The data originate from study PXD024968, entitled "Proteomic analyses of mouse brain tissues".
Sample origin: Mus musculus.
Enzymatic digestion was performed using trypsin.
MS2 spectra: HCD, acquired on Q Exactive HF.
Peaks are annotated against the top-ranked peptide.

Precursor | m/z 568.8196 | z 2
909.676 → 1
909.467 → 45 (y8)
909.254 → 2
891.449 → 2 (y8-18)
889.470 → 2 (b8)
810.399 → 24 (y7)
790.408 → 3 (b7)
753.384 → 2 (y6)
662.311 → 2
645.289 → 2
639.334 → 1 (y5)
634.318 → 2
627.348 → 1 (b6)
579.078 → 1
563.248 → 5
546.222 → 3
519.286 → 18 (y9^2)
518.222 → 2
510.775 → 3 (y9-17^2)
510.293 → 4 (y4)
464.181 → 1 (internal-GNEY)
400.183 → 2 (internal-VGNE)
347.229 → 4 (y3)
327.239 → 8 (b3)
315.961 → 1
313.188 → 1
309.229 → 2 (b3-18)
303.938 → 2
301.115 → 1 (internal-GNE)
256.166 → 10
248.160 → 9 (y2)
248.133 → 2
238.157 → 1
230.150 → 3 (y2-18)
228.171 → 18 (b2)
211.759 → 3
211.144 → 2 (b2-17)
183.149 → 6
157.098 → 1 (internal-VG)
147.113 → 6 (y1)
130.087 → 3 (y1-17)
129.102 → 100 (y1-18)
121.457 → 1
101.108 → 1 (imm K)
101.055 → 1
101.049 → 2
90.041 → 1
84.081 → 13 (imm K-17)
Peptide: VKVGNEYVTK
Probability: 0.99
Chemical formula: C51H85N13O16 | Calculated mass: 1135.6237 Da | Precursor mass error: +0.8 ppm | Explained intensity: 85% | Bond coverage: 9 of 9 | Residues whose order the peaks leave open: none